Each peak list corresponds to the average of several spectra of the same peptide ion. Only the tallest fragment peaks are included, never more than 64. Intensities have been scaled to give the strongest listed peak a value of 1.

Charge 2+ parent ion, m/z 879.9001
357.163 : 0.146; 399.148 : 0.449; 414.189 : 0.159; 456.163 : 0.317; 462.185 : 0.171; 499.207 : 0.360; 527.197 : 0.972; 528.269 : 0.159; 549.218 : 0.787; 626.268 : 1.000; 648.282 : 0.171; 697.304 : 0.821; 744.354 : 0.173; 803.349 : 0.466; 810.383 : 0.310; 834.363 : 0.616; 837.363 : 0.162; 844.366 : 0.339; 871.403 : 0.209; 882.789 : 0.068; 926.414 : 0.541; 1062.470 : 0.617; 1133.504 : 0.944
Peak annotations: 462.19 = y4 | 549.22 = y5 +S | 648.28 = y6 +V | 834.36 = y7 +W | 1062.47 = y9 +LD | 1133.50 = y10 +A | 844.37 = y16^2 | 399.15 = b4 | 456.16 = b5 +G | 527.20 = b6 +A | 626.27 = b7 +V | 697.30 = b8 +A | 810.38 = b9 +L | 499.21 = a6
Rank 1: APDDGAVALDWVSGDDR (99%)
Modifications: none
Share of listed intensity explained: 79%
Bonds covered: 11 of 16
Order taken from the database: P2-D4, G14-R17

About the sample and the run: Taxonomy: Zea mays. The technique used to fragment the peptides was CID.